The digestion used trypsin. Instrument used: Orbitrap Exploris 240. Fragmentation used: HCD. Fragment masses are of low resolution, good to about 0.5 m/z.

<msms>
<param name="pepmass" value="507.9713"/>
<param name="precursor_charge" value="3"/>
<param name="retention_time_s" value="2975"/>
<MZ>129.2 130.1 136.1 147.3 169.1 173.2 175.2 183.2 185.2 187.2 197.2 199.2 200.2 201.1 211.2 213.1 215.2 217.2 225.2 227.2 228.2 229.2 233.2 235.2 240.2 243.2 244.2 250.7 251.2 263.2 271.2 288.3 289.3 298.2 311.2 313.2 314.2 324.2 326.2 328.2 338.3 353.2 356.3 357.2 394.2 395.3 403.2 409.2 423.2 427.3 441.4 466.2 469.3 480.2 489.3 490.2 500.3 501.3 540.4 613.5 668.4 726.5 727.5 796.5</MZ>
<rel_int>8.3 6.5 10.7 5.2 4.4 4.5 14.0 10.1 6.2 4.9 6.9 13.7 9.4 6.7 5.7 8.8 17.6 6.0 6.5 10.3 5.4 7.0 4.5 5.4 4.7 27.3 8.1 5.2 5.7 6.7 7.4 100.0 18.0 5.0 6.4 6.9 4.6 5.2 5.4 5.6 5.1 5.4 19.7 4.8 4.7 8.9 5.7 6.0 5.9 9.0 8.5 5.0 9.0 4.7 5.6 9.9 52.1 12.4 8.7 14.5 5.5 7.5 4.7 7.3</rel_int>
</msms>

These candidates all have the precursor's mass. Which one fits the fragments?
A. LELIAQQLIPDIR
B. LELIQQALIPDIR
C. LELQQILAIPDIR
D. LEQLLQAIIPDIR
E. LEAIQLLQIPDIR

A, peptide LELIAQQLIPDIR. The matched b and y ions number 14 for A, 11 for B, 8 for C, 9 for D and 10 for E.

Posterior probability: 0.99
Fragment assignments: 175.2 y1+ +R; 288.3 y2+ +I; 403.2 y3+ +D; 500.3 y4+ +P; 613.5 y5+ +I; 726.5 y6+ +L; 243.2 b2+ +LE; 356.3 b3+ +L; 469.3 b4+ +I; 540.4 b5+ +A; 668.4 b6+ +Q; 796.5 b7+ +Q; 225.2 b2-H2O+; 338.3 b3-H2O+; 215.2 a2+; 328.2 a3+; 441.4 a4+; 357.2 b3+ iso1; 501.3 y4+ iso1